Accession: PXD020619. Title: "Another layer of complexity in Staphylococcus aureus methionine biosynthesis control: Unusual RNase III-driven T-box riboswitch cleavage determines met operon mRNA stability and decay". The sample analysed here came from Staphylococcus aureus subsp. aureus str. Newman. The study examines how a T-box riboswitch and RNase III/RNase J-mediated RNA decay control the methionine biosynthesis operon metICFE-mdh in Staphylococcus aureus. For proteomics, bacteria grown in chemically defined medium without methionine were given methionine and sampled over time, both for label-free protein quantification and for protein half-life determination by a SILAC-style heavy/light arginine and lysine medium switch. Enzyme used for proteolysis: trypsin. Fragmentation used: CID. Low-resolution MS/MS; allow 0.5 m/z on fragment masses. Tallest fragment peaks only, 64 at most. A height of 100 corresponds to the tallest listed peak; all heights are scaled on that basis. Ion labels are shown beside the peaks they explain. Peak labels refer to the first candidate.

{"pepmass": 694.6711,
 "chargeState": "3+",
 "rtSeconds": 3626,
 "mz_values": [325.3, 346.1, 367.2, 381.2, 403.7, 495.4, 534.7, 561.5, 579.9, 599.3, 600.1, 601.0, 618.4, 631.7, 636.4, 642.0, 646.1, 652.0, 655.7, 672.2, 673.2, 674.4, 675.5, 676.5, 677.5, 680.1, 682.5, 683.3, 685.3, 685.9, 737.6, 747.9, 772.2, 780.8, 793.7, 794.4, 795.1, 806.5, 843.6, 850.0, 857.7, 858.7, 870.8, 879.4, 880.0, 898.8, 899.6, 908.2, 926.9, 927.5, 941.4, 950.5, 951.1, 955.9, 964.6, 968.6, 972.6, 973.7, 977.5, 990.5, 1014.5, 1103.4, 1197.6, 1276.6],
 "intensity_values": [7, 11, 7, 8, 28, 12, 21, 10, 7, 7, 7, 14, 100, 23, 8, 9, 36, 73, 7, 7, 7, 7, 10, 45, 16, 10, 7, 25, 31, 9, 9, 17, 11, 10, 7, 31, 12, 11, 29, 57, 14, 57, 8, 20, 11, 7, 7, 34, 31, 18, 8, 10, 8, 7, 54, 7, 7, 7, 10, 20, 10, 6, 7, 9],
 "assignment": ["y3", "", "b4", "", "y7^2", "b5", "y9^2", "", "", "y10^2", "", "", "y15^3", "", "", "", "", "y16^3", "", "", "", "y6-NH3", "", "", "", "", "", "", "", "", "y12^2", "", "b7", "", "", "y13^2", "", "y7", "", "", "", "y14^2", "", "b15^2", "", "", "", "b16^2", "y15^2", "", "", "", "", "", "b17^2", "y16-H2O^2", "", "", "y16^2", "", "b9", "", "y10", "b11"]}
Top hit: GATHQNYIEFDDR(+10.01)AEGIK(+8.01)
Assignment confidence: high
Alternatives: none found
Mods: a heavy SILAC label on R13 and a heavy SILAC label on K18 | Chemical formula: C77[13C]12H134N20[15N]6O31 | Cleavages seen: 12 of 17 | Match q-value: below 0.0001 | Source protein: UDP-N-acetylmuramoyl-L-alanyl-D-glutamate--L-lysine ligase (murE, P65479) | Position in protein: 423-440 | Organism: Staphylococcus aureus | Order not shown by the fragments: G1-A2, F10-D11, D12-E15